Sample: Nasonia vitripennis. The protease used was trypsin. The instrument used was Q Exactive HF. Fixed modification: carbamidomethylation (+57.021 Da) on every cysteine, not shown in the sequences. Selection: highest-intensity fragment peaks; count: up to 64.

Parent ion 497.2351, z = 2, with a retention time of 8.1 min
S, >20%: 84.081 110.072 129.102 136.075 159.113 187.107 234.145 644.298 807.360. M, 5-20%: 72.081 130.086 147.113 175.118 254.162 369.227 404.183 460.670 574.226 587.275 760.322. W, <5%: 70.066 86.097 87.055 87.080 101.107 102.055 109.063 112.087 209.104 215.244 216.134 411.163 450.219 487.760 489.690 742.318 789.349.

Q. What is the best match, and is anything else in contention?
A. SVYGHTDSK, very high, 99%

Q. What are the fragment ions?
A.
72.08,imm V
84.08,imm K-NH3
101.11,imm K
110.07,imm H
129.10,y1-H2O
130.09,y1-NH3
136.08,imm Y
147.11,y1
159.11,a2
187.11,b2
216.13,y2-H2O
234.15,y2
404.18,y7(2+)
411.16,internal GHTD
450.22,y4
587.28,y5
644.30,y6
742.32,b7-H2O
760.32,b7
789.35,y7-H2O
807.36,y7

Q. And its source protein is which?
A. Endonuclease/exonuclease/phosphatase domain-containing protein (103316704, A0A7M7H7C7), residues 460 to 468.

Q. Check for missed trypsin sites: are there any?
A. No missed cleavages.